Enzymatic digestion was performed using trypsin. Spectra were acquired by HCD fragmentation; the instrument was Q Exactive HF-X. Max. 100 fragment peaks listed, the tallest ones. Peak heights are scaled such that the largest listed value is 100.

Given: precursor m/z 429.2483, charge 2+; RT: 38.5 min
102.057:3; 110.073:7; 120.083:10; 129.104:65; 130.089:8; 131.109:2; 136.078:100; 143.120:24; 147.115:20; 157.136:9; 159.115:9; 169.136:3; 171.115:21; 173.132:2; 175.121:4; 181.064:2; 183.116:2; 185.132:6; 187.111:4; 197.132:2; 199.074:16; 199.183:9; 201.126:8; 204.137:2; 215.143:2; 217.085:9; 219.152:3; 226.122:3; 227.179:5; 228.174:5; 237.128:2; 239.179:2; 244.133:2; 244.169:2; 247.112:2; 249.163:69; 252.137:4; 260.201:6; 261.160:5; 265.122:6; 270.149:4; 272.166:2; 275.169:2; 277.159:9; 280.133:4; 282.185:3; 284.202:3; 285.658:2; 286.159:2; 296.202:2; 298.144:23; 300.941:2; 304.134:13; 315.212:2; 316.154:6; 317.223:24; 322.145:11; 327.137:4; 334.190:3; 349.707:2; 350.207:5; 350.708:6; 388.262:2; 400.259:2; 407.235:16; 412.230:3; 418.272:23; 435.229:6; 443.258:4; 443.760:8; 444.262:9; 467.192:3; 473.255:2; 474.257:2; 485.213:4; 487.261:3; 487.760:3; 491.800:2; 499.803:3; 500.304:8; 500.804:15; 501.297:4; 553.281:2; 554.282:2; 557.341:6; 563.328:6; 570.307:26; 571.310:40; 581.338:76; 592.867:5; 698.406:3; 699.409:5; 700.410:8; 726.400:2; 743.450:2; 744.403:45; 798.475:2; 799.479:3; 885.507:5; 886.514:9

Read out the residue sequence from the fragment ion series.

At charge 2+, a precursor m/z of 429.2483 gives a neutral mass of 856.482 Da.

From the C-terminus, the y series, with water plus one proton (19.018) as its origin:
y1 147.115: +128.097 = K
y2 260.201: +113.086 = L/I
y3 317.223: +57.022 = G
y4 418.272: +101.049 = T
y5 581.338: +163.066 = Y
y6 744.403: +163.065 = Y
Difference between MH+ and the last y ion: 113.09 = L/I

Matched to LYYTGIK, 856.469 Da calc. Telling L from I takes more than these masses.

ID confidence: 99%
Fragment ions: y1-H2O = 129.104; y1-NH3 = 130.089; Imm-Y = 136.078; int GI-CO = 143.120; y1 = 147.115; int GI = 171.115; y4-NH3^2 = 201.126; int YT-CO = 237.128; int YT-H2O = 247.112; a2 = 249.163; y2 = 260.201; int YT = 265.122; int TGI = 272.166; b2 = 277.159; int YTG-H2O = 304.134; y3 = 317.223; int YTG = 322.145; int YY = 327.137; y4-H2O = 400.259; a3 = 412.230; y4 = 418.272; int YTGI = 435.229; int YYTG = 485.213; y5-H2O = 563.328; y5 = 581.338; y6-H2O = 726.400; y6 = 744.403